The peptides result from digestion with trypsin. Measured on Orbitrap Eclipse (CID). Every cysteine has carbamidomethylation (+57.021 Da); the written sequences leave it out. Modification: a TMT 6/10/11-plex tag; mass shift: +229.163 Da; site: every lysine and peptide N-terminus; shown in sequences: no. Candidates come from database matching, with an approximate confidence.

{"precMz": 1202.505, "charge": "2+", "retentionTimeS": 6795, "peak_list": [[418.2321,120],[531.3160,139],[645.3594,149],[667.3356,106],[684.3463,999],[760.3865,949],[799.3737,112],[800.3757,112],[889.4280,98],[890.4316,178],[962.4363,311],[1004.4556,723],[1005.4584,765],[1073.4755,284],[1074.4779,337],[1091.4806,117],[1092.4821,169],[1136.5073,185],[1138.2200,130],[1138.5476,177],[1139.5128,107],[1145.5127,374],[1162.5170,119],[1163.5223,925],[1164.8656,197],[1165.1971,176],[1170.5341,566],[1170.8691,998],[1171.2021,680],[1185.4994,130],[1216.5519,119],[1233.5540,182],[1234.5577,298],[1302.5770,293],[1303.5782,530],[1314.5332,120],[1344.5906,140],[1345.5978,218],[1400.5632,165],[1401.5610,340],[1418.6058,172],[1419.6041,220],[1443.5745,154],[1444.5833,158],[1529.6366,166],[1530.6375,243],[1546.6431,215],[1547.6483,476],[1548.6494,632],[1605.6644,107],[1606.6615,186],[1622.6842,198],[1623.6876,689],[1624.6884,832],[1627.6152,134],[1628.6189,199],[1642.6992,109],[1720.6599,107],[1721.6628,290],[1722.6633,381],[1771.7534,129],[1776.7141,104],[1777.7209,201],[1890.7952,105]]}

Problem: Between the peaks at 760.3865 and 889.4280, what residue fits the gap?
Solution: The gap comes to 129.0415. The residue that fits is glutamate (E), residue mass 129.0426.

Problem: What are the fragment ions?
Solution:
418.2321: b2
531.3160: b3
645.3594: b4
684.3463: y5
760.3865: b5
799.3737: y6
800.3757: y6 13C
889.4280: b6
962.4363: y7
1004.4556: b7
1005.4584: b7 13C
1073.4755: b8-H3PO4
1074.4779: b8-H3PO4 13C
1091.4806: y8
1162.5170: y9
1233.5540: y10
1302.5770: y11-H3PO4
1344.5906: b11-H3PO4
1345.5978: b11-H3PO4 13C
1400.5632: y11
1546.6431: y13-H3PO4
1622.6842: b13-H3PO4
1720.6599: b13

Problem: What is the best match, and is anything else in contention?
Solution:
- GMINDEDS(ph)AAEYDFSFQR	high, 99%

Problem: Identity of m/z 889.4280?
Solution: Peak at m/z 889.4280, assigned b6: the first 6 residues (GMINDE), charge 1+.

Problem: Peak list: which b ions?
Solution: b2, b3, b4, b5, b6, b7 and b13.